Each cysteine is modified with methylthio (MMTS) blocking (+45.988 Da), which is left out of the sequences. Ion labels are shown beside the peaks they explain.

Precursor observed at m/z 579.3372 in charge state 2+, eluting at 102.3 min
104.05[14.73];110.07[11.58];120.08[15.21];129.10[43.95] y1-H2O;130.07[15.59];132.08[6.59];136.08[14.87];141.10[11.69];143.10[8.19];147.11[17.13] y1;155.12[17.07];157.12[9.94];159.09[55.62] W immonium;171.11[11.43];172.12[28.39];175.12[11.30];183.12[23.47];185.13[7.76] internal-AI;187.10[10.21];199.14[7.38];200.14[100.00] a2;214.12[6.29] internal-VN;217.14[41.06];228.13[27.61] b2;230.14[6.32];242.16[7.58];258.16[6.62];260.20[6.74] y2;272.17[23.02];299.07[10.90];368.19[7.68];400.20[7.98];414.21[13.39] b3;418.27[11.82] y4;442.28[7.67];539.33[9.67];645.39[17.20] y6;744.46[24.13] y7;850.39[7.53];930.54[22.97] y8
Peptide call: NLWVNLSAIK
Estimated confidence: almost certain
Runners-up: none in contention
Formula: C54H88N14O14
Calculated monoisotopic mass: 1156.6604 Da
Precursor mass error: -0.5 ppm
Share of listed intensity explained: 50%
Backbone bonds with an ion: 6 of 9
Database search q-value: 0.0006
Stretches of unproven order: N1-L2, N5-L6, S7-A8

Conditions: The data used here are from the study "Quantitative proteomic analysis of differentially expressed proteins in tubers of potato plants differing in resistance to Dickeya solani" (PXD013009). The material is from Solanum tuberosum. The sample: material: tuber tissue. Peptides were produced with trypsin as the protease. Instrument | Q Exactive.